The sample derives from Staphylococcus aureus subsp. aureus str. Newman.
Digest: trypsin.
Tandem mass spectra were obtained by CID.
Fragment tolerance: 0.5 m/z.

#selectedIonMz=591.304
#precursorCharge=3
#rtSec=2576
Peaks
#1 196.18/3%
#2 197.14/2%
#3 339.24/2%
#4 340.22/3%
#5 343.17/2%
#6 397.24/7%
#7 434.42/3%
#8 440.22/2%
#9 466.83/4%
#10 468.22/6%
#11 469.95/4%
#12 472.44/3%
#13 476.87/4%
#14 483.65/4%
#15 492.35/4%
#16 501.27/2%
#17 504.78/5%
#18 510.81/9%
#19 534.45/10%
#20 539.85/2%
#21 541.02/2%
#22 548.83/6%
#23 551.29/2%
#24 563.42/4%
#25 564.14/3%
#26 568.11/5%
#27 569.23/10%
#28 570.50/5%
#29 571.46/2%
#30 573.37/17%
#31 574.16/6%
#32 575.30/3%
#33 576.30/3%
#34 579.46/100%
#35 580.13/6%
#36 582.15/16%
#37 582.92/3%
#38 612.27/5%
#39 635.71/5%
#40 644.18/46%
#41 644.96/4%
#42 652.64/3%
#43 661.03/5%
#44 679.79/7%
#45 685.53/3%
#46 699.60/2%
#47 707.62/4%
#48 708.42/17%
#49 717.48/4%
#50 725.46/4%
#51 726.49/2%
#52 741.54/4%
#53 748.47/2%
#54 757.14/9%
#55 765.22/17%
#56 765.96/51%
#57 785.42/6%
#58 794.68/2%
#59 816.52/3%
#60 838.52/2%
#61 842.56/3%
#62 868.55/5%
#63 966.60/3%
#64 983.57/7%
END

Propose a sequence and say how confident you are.
QIDGATGQNAMNHIK(+8)R(+10), 0.99

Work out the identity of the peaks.
b5-17 = 468.22, y8^2+ = 501.27, b6-17 = 569.23, y11^2+ = 644.18, y5 = 685.53, y13^2+ = 708.42, y14-18^2+ = 757.14, y14^2+ = 765.96, y6 = 816.52

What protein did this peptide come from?
Dihydrolipoyllysine-residue acetyltransferase component of pyruvate dehydrogenase complex (pdhC, Q59821), residues 403 to 418 (shared; other genes: 1).

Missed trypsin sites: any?
The peptide contains none.